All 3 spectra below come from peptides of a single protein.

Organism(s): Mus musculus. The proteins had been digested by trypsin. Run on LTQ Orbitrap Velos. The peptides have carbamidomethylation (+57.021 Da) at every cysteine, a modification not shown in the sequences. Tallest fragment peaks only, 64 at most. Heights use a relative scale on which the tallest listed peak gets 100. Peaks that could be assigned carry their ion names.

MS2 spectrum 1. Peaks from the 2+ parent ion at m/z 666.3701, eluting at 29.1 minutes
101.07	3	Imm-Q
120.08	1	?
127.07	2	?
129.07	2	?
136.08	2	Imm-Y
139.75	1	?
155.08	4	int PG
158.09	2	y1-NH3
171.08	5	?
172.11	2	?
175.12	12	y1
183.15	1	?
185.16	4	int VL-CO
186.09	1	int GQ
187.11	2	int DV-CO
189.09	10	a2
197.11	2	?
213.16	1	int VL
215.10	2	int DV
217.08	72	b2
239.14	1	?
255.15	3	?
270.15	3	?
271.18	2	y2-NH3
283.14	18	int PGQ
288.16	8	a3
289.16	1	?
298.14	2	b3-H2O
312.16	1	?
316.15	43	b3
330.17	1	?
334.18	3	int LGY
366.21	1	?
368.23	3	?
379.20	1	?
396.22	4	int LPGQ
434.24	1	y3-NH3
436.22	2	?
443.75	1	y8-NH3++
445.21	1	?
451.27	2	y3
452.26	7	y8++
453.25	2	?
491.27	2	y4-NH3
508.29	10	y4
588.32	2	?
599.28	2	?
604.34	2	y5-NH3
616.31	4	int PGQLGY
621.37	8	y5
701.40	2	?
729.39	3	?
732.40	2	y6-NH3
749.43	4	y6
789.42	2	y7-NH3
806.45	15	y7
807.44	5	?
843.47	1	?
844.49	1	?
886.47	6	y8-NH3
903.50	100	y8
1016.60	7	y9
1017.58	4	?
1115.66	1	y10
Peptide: TDVLPGQLGYLR
Confidence in the match: 99%
Lower-ranked matches: nothing close

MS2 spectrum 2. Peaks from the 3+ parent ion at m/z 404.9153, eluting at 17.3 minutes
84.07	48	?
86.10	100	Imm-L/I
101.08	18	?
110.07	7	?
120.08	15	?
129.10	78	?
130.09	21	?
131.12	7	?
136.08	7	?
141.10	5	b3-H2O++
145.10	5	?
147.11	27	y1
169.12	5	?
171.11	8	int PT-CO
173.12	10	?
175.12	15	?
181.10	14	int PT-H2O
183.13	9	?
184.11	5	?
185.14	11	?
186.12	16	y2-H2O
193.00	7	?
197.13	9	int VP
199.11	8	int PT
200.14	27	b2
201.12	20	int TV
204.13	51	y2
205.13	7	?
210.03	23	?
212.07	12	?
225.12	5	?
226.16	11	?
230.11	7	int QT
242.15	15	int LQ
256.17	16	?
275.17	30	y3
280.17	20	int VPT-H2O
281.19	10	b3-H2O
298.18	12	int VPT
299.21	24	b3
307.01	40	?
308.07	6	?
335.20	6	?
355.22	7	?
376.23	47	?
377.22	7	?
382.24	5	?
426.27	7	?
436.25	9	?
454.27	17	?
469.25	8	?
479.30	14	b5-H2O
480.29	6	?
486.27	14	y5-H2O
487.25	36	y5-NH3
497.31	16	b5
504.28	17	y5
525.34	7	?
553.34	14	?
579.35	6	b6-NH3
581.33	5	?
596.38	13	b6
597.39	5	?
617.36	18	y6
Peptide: AKVPTVLQTAGK
Confidence in the match: 99%
Lower-ranked matches: nothing close

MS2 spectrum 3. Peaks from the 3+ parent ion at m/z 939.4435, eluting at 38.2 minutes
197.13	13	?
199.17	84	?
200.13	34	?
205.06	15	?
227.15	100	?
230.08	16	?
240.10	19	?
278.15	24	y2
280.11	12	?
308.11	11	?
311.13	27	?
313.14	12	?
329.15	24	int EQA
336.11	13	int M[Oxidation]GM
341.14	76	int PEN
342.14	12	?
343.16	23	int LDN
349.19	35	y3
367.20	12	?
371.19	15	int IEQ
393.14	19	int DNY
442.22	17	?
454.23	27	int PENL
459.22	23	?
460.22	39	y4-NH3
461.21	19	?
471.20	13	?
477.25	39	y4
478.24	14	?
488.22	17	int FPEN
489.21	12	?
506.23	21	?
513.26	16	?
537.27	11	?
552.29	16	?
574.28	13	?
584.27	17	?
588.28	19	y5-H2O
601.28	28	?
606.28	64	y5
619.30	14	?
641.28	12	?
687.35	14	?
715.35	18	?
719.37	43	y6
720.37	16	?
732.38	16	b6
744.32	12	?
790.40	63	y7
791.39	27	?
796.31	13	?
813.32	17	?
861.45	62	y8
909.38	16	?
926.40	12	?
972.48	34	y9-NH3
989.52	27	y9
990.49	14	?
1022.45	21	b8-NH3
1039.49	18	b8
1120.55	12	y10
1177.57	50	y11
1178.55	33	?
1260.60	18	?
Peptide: ILLDNYCFPENLM[Oxidation]GMQAAIEQAMK
Confidence in the match: 99%
Lower-ranked matches: nothing close

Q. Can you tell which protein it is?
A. Retinol-binding protein 3 (Rbp3, P49194).

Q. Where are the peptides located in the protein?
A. ILLDNYCFPENLMGMQAAIEQAMK (34-57), TDVLPGQLGYLR (734-745), AKVPTVLQTAGK (933-944).

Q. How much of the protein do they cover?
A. Coverage: 48 of 1234 residues, 4%.